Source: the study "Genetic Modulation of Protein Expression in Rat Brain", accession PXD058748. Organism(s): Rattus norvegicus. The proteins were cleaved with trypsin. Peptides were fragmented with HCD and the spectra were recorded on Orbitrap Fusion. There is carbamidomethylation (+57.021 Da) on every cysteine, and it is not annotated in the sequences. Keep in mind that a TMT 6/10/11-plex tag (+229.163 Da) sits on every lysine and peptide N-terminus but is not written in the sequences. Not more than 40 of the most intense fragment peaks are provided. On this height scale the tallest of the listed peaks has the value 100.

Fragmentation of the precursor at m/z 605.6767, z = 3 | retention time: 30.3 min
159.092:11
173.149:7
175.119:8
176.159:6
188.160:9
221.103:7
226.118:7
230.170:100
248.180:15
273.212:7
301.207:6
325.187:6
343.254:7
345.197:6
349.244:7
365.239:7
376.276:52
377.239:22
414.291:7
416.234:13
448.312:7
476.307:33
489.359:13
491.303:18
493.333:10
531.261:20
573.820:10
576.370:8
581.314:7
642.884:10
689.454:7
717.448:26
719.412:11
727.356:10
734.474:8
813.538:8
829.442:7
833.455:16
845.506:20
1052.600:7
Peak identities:
376.276	y1
491.303	y2
719.412	y4
833.455	y5
377.239	b1
476.307	b2
717.448	b4
845.506	b5
349.244	a1
448.312	a2
576.370	a3
689.454	a4
230.170	tag ion
Match: FVQLQHNDIDK (prob. 99%)
PTMs: only the fixed ones | Elemental formula: C76[13C]8H133N19[15N]2O23 | Calculated monoisotopic mass: 1814.0092 Da | Error: -0.5 ppm | Explained intensity: 58% | Backbone bonds with an ion: 8 of 10 | Source protein: Cytoplasmic polyadenylation element binding protein 3 (Cpeb3, D4AD99) | Species: Rattus norvegicus | Order taken from the database: Q3-L4, D8-I9